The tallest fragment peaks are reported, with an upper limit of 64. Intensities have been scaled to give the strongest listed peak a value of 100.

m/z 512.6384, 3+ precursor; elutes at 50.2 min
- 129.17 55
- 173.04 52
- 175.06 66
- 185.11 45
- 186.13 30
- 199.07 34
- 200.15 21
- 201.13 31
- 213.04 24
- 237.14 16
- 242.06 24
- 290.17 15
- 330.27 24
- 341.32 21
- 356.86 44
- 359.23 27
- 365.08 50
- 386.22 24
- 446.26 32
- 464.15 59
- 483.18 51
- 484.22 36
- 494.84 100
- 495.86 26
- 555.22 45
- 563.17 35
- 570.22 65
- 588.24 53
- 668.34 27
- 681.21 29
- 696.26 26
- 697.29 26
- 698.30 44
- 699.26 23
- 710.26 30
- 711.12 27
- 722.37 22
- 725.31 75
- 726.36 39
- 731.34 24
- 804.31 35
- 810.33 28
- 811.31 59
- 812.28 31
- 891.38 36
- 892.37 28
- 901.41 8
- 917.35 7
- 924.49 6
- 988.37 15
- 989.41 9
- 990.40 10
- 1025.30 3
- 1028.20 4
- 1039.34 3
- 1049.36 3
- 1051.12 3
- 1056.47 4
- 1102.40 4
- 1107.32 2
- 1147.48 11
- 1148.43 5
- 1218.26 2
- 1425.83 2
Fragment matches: y1 at 175.06, y3 at 386.22, y4 at 483.18, y5 at 570.22, y6 at 698.30, y7 at 811.31, b5 at 555.22, b6 at 668.34, b7 at 725.31, a1 at 129.17, y4^2 or a2 at 242.06, y6-NH3 or b13^2 at 681.21, y6 isotope at 699.26, b7 isotope at 726.36, y7 isotope at 812.28
First choice: RLATLLGLQSPPNR (high, 99%)
Mods: none
Chemical formula: C67H118N22O19
Calculated monoisotopic mass: 1534.8944 Da
Explained intensity: 36%
Backbone bonds with an ion: 8 of 13
Precursor neutral mass: 1534.893 Da
Residues whose order the peaks leave open: R1-L5, P12-N13

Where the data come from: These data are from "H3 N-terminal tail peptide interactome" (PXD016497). The sample originates from Xenopus laevis. Conditions of this sample: material: egg extract; extract: biotinylated H3.3 N-terminal tail peptide pull-down, streptavidin beads. Digested with trypsin. Instrument and fragmentation method: Orbitrap Fusion, HCD. MS2 resolution: low (0.5 m/z tolerance).